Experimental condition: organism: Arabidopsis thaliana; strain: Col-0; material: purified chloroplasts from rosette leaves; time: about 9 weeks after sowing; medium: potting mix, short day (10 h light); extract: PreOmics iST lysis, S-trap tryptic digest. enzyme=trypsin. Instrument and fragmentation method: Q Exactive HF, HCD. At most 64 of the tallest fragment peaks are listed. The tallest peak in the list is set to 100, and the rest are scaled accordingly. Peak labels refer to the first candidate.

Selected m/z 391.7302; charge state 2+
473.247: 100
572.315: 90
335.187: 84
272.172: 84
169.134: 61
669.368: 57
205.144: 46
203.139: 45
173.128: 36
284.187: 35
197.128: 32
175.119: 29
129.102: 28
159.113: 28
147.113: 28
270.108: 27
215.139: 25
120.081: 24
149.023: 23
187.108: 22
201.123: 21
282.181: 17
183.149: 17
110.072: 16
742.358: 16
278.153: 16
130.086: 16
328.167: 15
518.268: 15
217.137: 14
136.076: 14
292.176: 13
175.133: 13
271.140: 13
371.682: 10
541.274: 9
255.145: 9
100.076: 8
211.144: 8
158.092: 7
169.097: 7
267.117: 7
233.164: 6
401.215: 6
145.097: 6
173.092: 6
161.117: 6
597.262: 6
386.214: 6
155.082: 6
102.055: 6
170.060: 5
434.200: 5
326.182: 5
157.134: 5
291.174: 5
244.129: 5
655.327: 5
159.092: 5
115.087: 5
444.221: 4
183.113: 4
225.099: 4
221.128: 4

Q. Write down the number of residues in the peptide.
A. It contains 7 residues.

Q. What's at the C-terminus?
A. Arginine [R].

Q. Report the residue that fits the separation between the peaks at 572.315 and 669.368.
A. Between the peaks lies a gap of 97.053, matching proline (P), for which the residue mass is 97.053.

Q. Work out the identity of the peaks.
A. [(175.119, "y1 +R"), (272.172, "y2 +P"), (386.214, "y3 +N"), (473.247, "y4 +S"), (572.315, "y5 +V"), (669.368, "y6 +P"), (335.187, "y6 2+"), (211.144, "b2 +LP"), (158.092, "y1-NH3"), (255.145, "y2-NH3"), (326.182, "y6-H2O 2+"), (183.149, "a2")]

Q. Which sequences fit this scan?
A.
- LPVSNPR (0.99)

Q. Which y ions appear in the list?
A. y1, y2, y3, y4, y5 and y6.